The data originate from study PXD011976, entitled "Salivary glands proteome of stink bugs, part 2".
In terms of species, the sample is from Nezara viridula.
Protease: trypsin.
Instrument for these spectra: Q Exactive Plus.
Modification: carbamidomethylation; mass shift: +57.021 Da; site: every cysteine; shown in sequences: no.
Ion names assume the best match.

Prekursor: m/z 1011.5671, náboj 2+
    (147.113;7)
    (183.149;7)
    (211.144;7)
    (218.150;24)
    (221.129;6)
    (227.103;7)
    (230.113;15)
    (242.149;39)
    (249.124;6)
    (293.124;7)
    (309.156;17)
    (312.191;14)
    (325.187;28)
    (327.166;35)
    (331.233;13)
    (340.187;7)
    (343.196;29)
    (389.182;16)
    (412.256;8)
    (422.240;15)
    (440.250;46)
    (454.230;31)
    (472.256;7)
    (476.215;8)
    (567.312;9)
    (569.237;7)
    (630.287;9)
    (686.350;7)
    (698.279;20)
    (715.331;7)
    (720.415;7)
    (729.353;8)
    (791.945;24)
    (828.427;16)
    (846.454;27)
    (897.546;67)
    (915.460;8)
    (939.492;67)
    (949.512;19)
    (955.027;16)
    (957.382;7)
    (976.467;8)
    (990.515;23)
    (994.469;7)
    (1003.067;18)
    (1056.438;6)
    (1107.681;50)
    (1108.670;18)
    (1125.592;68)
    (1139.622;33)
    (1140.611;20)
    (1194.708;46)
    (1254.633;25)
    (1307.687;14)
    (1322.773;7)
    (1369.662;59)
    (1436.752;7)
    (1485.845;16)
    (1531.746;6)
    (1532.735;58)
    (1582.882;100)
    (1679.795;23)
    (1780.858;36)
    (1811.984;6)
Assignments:
y1 +K: 147.11
y2 +A: 218.15
y3 +I: 331.23
y8: 897.55
y10 +PI: 1107.68
y11 +S: 1194.71
y12 +Q: 1322.77
y13 +Y: 1485.85
y14 +P: 1582.88
y14++: 791.95
y16 +TQ: 1811.98
y17++ +P: 955.03
b2 +LP: 211.14
b3 +T: 312.19
b4 +Q: 440.25
b7 +PYQ: 828.43
b8 +S: 915.46
b10 +PI: 1125.59
b4-H2O: 422.24
a2: 183.15
a4: 412.26
precursor-NH3++: 1003.07
internal PE: 227.10
internal TQ: 230.11
internal PTQ-H2O: 309.16
internal PTQ: 327.17
internal IPE: 340.19
internal QPY: 389.18
internal PELN: 454.23
internal PYQS: 476.22
internal PELNL: 567.31
internal PYQSPI: 686.35
Sequences that fit:
1) LPTQPYQSPIPELNLIAK | high, 99%
Mods: none | Molecular formula: C94H152N22O27 | Calculated mass: 2021.1197 Da | Precursor mass error: -0.0 ppm | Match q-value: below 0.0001 | From protein: Uncharacterized protein (NEZAVI_LOCUS10914, A0A9P0HH97) | Protein's organism: Nezara viridula | Measured neutral mass: 2021.120 Da | Stretches of unproven order: P9-I10, P11-L15
Looks chimeric with: IQTFYNDSLPIVEYYR, charge 2, m/z 1011.00; its peaks: b2 242.15, b3 343.20, y4 630.29, y5 729.35, y7 939.49, y10 1254.63, y12 1531.75